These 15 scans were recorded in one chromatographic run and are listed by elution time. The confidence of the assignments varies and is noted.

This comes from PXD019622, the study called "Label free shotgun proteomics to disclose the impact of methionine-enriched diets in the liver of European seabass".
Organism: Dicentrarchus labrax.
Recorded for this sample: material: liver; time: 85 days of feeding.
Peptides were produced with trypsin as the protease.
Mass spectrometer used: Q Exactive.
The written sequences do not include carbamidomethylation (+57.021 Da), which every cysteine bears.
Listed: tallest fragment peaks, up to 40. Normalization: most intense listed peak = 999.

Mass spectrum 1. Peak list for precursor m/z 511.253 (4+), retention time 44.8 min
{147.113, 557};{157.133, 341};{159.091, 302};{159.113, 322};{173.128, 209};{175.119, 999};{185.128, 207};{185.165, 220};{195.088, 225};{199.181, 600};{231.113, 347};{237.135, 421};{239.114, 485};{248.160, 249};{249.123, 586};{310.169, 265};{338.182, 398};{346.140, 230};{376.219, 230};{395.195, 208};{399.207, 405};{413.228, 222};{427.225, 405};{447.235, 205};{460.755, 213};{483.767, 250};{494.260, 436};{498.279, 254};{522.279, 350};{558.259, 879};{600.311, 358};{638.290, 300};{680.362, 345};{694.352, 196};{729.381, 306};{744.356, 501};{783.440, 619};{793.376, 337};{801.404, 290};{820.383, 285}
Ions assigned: none
Rank 1: unidentified
Precursor neutral mass: 2040.983 Da

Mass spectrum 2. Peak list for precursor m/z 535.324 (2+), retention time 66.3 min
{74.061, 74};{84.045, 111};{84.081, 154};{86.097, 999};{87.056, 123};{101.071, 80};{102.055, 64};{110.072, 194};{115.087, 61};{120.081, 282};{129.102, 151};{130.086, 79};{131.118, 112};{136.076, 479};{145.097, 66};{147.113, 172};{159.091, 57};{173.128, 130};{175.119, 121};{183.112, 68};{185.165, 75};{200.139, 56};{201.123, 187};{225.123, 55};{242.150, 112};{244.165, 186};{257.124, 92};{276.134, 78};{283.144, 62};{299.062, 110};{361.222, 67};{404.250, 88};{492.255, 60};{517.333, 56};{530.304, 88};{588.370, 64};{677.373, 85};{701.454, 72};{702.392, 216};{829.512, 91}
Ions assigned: none
Rank 1: unassigned
Precursor neutral mass: 1068.633 Da

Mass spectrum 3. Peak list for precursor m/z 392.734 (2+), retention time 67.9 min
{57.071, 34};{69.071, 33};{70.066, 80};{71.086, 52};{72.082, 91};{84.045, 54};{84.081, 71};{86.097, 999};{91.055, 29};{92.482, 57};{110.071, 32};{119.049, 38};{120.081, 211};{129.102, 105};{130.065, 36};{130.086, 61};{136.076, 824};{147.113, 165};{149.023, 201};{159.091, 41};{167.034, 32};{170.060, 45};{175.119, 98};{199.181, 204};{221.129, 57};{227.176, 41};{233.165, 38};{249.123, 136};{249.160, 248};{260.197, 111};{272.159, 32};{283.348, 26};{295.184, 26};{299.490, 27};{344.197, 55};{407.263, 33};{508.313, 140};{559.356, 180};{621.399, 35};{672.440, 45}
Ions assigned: none
Rank 1: not identified
Precursor neutral mass: 783.453 Da

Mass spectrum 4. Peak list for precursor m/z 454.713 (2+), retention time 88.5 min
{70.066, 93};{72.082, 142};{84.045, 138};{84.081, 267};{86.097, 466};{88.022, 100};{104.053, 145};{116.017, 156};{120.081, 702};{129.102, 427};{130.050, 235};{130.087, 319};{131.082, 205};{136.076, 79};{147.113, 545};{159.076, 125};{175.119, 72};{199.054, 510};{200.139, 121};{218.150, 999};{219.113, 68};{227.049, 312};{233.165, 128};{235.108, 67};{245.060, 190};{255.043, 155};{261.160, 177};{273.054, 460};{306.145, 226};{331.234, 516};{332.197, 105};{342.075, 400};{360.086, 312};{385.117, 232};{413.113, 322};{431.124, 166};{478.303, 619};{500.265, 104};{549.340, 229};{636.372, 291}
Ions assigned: none
Rank 1: no peptide assigned
Precursor neutral mass: 907.411 Da

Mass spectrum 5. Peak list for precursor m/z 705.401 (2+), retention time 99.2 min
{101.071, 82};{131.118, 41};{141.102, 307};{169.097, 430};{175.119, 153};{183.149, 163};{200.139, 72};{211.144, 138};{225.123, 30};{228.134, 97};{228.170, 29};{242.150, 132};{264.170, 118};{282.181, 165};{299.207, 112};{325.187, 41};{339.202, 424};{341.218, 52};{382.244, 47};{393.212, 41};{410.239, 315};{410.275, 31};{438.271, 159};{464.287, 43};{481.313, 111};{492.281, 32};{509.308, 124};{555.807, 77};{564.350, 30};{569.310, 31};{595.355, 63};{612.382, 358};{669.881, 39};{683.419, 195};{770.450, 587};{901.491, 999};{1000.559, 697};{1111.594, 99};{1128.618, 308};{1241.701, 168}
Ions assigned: none
Rank 1: unassigned
Precursor neutral mass: 1408.787 Da

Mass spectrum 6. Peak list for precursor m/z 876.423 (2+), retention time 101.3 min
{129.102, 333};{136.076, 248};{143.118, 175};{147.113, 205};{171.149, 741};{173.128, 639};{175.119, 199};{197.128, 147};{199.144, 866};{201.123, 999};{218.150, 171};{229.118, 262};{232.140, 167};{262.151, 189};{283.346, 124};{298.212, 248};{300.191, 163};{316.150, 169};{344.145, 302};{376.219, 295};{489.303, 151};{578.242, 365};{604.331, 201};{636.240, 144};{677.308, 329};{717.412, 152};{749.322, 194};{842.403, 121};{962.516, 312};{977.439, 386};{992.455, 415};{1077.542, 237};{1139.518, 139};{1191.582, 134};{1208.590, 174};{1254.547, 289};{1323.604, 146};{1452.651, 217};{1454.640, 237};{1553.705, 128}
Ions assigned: none
Rank 1: unknown
Precursor neutral mass: 1750.831 Da

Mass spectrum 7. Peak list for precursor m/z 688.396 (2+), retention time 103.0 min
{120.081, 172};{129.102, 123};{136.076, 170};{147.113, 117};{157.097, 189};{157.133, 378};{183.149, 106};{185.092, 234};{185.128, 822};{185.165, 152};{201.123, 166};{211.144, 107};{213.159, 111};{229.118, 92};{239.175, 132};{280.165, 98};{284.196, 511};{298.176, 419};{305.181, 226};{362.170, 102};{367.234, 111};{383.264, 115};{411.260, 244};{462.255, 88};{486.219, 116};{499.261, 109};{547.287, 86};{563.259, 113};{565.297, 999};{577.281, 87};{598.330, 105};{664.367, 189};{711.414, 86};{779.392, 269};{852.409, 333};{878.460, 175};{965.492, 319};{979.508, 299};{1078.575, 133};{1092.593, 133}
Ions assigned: 185.128 = b2 | 157.133 = a2 | 779.392 = y8 | 878.460 = y9 | 1078.575 = y11 | 367.234 = b4-H2O
Rank 1: ALLSLVSTKGSGSR (possible, 60%)
Precursor neutral mass: 1374.777 Da

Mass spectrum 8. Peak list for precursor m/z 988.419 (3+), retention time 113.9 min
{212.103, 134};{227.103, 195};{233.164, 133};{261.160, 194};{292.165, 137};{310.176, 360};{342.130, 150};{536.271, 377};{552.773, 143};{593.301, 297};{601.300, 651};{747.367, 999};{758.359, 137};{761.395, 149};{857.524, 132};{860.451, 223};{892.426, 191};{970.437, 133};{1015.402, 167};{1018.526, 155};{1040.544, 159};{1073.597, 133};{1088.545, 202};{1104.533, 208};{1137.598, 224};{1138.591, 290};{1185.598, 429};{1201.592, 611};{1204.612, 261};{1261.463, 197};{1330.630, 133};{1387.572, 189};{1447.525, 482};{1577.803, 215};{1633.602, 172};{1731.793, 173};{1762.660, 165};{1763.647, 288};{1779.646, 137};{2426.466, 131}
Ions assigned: none
Rank 1: not identified
Precursor neutral mass: 2962.235 Da

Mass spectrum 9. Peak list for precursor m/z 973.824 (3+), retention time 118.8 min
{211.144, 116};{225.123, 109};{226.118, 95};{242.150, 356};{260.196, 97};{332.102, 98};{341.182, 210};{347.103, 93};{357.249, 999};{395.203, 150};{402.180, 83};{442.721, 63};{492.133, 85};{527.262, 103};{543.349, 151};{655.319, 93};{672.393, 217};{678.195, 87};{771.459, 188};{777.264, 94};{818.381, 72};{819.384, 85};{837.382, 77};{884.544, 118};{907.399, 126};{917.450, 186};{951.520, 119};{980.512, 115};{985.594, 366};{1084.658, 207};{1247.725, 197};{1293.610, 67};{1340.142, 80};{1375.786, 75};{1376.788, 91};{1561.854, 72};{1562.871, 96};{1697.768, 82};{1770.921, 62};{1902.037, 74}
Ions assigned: none
Rank 1: unknown
Precursor neutral mass: 2918.450 Da

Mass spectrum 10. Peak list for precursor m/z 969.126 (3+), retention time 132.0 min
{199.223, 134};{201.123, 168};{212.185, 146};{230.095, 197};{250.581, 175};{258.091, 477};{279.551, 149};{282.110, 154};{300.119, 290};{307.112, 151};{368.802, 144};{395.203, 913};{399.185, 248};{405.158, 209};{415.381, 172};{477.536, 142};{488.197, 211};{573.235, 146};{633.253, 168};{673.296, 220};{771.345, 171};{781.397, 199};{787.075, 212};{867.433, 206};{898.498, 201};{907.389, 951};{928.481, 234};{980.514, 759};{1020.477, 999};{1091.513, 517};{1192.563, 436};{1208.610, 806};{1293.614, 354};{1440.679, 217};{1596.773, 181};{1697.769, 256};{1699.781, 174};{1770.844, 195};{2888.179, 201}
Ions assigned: none
Rank 1: unknown
Precursor neutral mass: 2904.356 Da

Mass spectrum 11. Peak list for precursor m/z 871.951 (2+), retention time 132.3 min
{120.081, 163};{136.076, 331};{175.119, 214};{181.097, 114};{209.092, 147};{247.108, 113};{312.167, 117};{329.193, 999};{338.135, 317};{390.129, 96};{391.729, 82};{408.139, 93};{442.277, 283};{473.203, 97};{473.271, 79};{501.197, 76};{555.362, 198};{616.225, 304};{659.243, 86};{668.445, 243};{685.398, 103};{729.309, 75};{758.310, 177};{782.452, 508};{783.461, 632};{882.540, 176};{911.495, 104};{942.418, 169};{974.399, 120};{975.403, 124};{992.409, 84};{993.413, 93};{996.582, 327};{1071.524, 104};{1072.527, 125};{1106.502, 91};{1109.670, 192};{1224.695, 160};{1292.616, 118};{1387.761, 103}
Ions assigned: none
Rank 1: none found
Precursor neutral mass: 1741.887 Da
Some peaks fit a peptide that may have been co-isolated: HGGEDYVFSLLTGYCEPPAGVSVR (3+, m/z 870.75): 175.119 = y1 | 659.243 = b6 | 685.398 = y7 | 758.310 = b7 | 782.452 = y8 | 911.495 = y9 | 992.409 = b9 | 1071.524 = y10

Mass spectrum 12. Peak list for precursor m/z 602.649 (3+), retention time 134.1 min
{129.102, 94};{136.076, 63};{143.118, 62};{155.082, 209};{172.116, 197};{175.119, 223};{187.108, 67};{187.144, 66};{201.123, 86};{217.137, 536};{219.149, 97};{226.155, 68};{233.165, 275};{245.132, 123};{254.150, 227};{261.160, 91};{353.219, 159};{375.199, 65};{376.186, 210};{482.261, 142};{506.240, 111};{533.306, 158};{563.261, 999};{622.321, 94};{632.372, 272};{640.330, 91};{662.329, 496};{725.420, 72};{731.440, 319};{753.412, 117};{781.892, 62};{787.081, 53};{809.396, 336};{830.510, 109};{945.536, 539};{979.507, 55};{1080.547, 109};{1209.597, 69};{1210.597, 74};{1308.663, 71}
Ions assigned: none
Rank 1: no reliable match
Precursor neutral mass: 1804.925 Da
Some peaks fit a peptide that may have been co-isolated: FLDVVVSALSR (2+, m/z 603.35): 175.119 = y1 | 261.160 = b2 | 376.186 = b3 | 533.306 = y5 | 632.372 = y6 | 731.440 = y7 | 830.510 = y8 | 945.536 = y9

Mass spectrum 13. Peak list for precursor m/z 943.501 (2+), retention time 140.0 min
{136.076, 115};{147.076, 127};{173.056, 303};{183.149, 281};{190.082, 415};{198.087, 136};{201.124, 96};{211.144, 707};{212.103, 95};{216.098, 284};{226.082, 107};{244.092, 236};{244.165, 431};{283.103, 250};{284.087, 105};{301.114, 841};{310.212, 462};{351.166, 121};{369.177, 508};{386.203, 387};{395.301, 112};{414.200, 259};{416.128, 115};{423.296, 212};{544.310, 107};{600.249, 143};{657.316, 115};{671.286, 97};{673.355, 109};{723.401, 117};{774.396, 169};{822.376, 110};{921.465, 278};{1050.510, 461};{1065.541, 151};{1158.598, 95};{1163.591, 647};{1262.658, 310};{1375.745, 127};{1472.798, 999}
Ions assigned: none
Rank 1: no reliable match
Precursor neutral mass: 1884.987 Da

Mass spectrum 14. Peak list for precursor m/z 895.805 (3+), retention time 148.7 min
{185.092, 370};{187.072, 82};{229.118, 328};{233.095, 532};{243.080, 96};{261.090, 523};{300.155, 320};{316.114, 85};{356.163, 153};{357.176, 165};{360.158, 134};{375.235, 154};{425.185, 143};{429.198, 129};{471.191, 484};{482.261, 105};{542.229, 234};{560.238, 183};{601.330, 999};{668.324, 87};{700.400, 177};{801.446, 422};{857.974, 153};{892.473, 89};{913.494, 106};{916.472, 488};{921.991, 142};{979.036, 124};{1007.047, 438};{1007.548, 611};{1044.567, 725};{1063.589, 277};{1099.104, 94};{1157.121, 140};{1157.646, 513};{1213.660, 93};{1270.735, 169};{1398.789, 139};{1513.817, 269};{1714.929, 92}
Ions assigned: none
Rank 1: none found
Precursor neutral mass: 2684.393 Da

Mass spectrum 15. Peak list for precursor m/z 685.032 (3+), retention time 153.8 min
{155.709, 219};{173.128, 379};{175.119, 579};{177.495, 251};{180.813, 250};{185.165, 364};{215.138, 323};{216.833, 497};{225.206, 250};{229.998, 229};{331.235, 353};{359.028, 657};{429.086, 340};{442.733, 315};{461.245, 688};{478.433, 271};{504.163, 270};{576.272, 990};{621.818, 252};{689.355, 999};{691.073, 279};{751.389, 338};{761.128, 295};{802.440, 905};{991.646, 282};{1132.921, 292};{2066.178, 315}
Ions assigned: 689.355 = y6 | 576.272 = y5 | 802.440 = y7 | 461.245 = y4 | 175.119 = y1
Rank 1: MASLLDGVFAFVLLDTANR (probable, 90%)
Elemental formula: C93H149N23O27S
Calculated mass: 2052.0714 Da
Protein: Asparagine synthetase [glutamine-hydrolyzing] (asns, A0A8C4IA93)
Precursor neutral mass: 2052.074 Da